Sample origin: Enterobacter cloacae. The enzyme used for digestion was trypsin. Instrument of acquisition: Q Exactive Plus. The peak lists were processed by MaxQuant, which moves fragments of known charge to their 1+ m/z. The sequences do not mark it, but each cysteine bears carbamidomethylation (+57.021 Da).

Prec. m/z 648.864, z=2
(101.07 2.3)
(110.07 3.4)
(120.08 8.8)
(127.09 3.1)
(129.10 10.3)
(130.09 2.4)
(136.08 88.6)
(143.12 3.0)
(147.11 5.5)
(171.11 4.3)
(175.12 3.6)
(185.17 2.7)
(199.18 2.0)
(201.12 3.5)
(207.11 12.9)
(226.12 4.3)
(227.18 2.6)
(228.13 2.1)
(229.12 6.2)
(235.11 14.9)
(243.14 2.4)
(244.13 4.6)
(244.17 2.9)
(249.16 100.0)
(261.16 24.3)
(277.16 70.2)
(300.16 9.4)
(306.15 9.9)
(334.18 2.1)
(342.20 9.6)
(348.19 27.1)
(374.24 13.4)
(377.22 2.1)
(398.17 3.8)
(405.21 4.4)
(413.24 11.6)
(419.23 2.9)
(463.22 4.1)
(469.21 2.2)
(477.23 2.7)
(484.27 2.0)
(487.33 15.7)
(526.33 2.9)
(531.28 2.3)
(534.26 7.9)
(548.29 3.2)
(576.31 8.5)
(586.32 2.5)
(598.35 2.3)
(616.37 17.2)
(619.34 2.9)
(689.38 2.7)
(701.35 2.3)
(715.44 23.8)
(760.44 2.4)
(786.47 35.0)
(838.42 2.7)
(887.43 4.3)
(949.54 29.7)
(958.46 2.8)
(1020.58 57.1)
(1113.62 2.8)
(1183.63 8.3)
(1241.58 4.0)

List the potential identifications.
LYAYAVELINK 0.99

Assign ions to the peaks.
y1-H2O at 129.10, y1-NH3 at 130.09, imm(Y) at 136.08, internal-AV-CO at 143.12, y1 at 147.11, internal-AV at 171.11, internal-LI-CO at 199.18, internal-VE-CO at 201.12, internal-YA-CO at 207.11, internal-LI at 227.18, internal-IN at 228.13, internal-VE at 229.12, internal-YA at 235.11, internal-EL at 243.14, y2-NH3 at 244.13, a2 at 249.16, y2 at 261.16, b2 at 277.16, internal-AVE at 300.16, internal-AYA at 306.15, internal-YAV at 334.18, internal-VEL at 342.20, b3 at 348.19, y3 at 374.24, internal-YAY at 398.17, internal-AYAV at 405.21, internal-AVEL at 413.24, internal-YAVE at 463.22, internal-YAYA at 469.21, y4 at 487.33, y5 at 616.37, y6 at 715.44, y7 at 786.47, y8 at 949.54, y9 at 1020.58, y10 at 1183.63

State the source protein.
Glutamine--tRNA ligase (glnS, A0ABD0BRV9), residues 107 to 117; it is shared, with other genes numbering 1.

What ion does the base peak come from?
Identity of m/z 249.16: a2 - the first 2 residues (LY), charge 1+, minus CO.